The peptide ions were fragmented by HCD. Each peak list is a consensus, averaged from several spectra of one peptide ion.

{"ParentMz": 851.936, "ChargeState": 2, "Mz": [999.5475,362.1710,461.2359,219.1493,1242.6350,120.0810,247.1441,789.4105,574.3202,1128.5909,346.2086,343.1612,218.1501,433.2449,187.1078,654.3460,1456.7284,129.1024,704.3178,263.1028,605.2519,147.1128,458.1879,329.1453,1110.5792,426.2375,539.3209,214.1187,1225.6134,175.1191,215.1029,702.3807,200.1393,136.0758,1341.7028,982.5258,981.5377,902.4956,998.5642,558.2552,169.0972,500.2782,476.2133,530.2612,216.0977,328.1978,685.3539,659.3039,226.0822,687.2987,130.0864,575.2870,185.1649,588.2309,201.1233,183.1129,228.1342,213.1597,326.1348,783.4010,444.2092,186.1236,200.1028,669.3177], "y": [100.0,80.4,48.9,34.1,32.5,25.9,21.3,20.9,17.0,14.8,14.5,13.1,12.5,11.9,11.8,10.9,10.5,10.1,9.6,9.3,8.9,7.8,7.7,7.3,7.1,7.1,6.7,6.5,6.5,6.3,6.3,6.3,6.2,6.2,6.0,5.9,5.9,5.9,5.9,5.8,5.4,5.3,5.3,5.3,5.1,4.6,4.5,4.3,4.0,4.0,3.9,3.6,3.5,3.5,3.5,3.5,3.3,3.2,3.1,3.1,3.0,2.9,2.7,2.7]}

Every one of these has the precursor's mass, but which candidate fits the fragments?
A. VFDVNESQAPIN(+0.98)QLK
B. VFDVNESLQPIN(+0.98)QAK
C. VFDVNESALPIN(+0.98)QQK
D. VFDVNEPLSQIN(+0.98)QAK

It's D: VFDVNEPLSQIN(+0.98)QAK. The counts of b and y ions that match are 12 for A, 15 for B, 12 for C and 17 for D.

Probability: 0.99
Identified fragments:
y1	147.1128
y2	218.1501
y3	346.2086
y5	574.3202
y6	702.3807
y7	789.4105
y8	902.4956
y9	999.5475
y9++	500.2782
y10	1128.5909
y12	1341.7028
y13	1456.7284
b2	247.1441
b3	362.1710
b4	461.2359
b5	575.2870
b11	1242.6350
y1-H2O	129.1024
y1-NH3	130.0864
y2-H2O	200.1393
y2-NH3	201.1233
y3-H2O	328.1978
y4-NH3	444.2092
y6-NH3	685.3539
y9-H2O	981.5377
y9-NH3	982.5258
y10-H2O	1110.5792
b5-NH3	558.2552
b6-NH3	687.2987
b11-NH3	1225.6134
a2	219.1493
a4	433.2449
internal VN-CO	186.1236
internal DV-CO	187.1078
internal QA	200.1028
internal VN	214.1187
internal DV	215.1029
internal SQ	216.0977
internal FD	263.1028
internal DVN	329.1453
internal VNE	343.1612
internal PLSQ	426.2375
internal DVNE	458.1879
internal FDVN	476.2133
internal PLSQI	539.3209
internal PLSQIN(+0.98)	654.3460
imm. F	120.0810